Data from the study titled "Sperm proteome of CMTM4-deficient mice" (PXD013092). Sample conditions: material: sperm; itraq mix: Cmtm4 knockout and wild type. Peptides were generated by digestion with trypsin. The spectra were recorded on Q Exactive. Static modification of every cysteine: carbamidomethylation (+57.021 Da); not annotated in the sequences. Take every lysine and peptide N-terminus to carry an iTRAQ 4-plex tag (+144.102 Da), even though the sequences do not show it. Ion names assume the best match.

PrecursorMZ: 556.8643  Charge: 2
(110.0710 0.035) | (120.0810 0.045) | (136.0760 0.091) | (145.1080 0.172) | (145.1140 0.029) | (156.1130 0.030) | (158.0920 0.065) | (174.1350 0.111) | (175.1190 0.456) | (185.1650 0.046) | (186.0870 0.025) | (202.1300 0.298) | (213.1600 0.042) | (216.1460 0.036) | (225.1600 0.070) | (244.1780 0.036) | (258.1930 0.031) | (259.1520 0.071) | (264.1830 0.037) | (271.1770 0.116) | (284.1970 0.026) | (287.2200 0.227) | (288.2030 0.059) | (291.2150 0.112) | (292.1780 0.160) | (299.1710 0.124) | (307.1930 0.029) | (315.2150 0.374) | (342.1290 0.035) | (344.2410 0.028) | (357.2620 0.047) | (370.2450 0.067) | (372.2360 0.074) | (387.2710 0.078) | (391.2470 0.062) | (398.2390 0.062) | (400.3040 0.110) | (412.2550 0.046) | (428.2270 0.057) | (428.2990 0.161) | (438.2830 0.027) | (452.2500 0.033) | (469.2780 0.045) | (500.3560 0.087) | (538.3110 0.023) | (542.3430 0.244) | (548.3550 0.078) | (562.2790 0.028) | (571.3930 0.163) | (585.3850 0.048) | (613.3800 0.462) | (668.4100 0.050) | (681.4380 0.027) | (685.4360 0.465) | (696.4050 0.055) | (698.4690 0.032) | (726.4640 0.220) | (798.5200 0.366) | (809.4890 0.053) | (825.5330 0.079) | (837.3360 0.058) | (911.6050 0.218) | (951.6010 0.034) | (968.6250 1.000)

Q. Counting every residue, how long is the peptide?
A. Length: 9 residues.

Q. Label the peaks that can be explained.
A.
tag ion	145.1080
y1-17	158.0920
a1	174.1350
y1	175.1190
int IV-28	185.1650
int NA	186.0870
b1	202.1300
int IV	213.1600
y2-17	271.1770
int AIV	284.1970
a2	287.2200
y2	288.2030
int LNA	299.1710
b2	315.2150
y3-17	370.2450
y3	387.2710
y7-17(2+)	391.2470
int NAIV	398.2390
a3	400.3040
int LLNA	412.2550
b3	428.2990
y4	500.3560
b4	542.3430
precursor-17(2+)	548.3550
y5	571.3930
a5	585.3850
b5	613.3800
y6-17	668.4100
y6	685.4360
a6	698.4690
b6	726.4640
y7	798.5200
b7	825.5330
y8	911.6050

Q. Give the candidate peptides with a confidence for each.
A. GLLNAIVIR, probability 99%

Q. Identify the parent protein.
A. Ornithine aminotransferase, mitochondrial (Oat, P29758), residues 375 to 383.

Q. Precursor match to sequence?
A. The theoretical value, m/z 556.8672, yields a relative error of -5.3 ppm.

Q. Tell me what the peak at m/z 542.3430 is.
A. Ion b4 is the peak at m/z 542.3430: the first 4 residues (GLLN), charge 1+.

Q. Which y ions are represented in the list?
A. y1, y2, y3, y4, y5, y6, y7 and y8.